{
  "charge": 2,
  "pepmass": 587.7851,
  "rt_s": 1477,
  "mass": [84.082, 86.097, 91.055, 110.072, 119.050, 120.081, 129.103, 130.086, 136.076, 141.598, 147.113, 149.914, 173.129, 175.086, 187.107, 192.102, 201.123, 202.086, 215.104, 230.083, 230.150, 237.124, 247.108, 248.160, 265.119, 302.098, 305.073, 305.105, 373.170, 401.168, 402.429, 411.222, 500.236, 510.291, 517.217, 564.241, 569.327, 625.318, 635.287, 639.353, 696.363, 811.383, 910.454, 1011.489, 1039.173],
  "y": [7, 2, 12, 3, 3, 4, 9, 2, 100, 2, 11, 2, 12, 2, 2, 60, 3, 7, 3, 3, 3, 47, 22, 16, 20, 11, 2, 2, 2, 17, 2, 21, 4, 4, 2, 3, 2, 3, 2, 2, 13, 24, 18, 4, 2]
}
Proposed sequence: YTVDADVYTK
Reliability: 0.99
PTMs: none | Chemical formula: C53H79N11O19 | Monoisotopic mass: 1173.5554 Da | Precursor mass error: +0.2 ppm | Share of listed intensity explained: 75% | Bond coverage: 9 of 9 | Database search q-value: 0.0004 | Protein: Phosphatidylglycerol/phosphatidylinositol transfer protein (SMACR_01756, A0A8S9A4E4) | Position in protein: 143-152 | Organism: Sordaria macrospora
Annotation: y1+ = 147.11, y2+ = 248.16, y3+ = 411.22, y4+ = 510.29, y5+ = 625.32, y6+ = 696.36, y7+ = 811.38, y8+ = 910.45, y9+ = 1011.49, b2+ = 265.12, y1-H2O+ = 129.10, y1-NH3+ = 130.09, y2-H2O+ = 230.15, b2-H2O+ = 247.11, a2+ = 237.12, int(TV-CO) = 173.13, int(VD-CO) = 187.11, int(TV) = 201.12, int(VD) = 215.10, int(DAD) = 302.10, int(VDAD) = 401.17, imm(K-NH3) = 84.08, imm(Y) = 136.08

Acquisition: Sample source (organism): Sordaria macrospora. The sample: genotype: wild type; medium: SWG medium. Digestion of the proteins employed trypsin. Fragmentation was carried out by HCD, with Q Exactive HF as the instrument.